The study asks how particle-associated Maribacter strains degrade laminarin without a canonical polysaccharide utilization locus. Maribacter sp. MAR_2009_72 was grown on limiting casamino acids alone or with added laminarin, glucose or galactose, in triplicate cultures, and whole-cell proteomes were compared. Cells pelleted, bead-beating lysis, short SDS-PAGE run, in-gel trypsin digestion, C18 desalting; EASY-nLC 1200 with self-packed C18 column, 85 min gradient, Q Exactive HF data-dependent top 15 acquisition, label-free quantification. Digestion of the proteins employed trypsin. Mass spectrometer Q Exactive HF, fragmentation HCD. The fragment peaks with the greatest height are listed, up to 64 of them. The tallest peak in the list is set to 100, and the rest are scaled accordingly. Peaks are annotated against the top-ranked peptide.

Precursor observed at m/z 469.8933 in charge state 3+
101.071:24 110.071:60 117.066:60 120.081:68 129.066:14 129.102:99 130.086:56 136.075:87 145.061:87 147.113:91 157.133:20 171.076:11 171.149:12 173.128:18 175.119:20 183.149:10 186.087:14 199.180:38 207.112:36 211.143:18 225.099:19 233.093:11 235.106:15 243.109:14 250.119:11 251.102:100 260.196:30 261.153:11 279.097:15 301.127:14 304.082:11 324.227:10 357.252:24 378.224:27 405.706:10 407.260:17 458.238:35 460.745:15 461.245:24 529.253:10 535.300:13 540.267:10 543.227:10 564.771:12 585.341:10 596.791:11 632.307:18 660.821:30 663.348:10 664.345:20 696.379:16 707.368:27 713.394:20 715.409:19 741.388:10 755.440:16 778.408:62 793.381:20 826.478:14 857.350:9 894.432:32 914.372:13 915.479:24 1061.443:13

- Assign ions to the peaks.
  y(1) +K = 147.113 | y(2) +I = 260.196 | y(3) +F = 407.260 | y(6) +AND = 707.368 | y(7) +A = 778.408 | y(8) +H = 915.479 | y(8)++ = 458.238 | y(10)++ +NY = 596.791 | y(11)++ +A = 632.307 | y(12)++ +G = 660.821 | b(2) +SG = 145.061 | y(1)-H2O = 129.102 | y(1)-NH3 = 130.086 | a(2) = 117.066 | GA-CO internal = 101.071 | GA internal = 129.066 | AN internal = 186.087 | GAN internal = 243.109 | YH internal = 301.127 | Imm-H = 110.071 | Imm-F = 120.081 | Imm-Y = 136.075

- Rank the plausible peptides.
  SGANYHAANDFIK
Est. probability: 99%
Next best: none

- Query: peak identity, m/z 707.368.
  The ion observed at m/z 707.368 is y(6). It represents the last 6 residues (ANDFIK), charge 1+.